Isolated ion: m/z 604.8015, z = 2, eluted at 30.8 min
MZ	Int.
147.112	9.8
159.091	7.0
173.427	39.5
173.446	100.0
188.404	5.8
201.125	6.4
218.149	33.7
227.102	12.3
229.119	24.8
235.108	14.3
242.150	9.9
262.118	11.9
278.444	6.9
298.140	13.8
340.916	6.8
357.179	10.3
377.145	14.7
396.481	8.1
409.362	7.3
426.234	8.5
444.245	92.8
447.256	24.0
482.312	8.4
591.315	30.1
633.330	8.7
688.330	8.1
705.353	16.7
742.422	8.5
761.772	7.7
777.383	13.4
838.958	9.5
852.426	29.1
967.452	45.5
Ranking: {"GAIDFNFPEAK": "high, 99%"}
PTMs: none; Elemental formula: C56H81N13O17; Monoisotopic mass: 1207.5873 Da; Source protein: Ribonuclease R (rnr, Q185A2); Position in protein: 413-423; Protein's organism: Clostridioides difficile; Order not fixed by the main ion series: G1-I3, P8-E9
Annotation: {"147.112": "y1", "218.149": "y2", "444.245": "y4", "591.315": "y5", "705.353": "y6", "852.426": "y7", "967.452": "y8", "242.150": "b3", "357.179": "b4", "201.125": "y2-NH3", "426.234": "y4-H2O", "688.330": "y6-NH3", "227.102": "int(PE)", "229.119": "int(ID)", "262.118": "int(FN)", "298.140": "int(PEA)", "377.145": "int(DFN)"}

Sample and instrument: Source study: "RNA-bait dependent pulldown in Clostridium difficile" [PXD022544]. Material from Clostridioides difficile 630 was analysed. Conditions of this sample: strain: 630; material: cell lysate; extract: RNA-bait pull-down eluate (streptavidin beads). The proteins underwent trypsin digestion. Instrument = Orbitrap Fusion; fragmentation = HCD.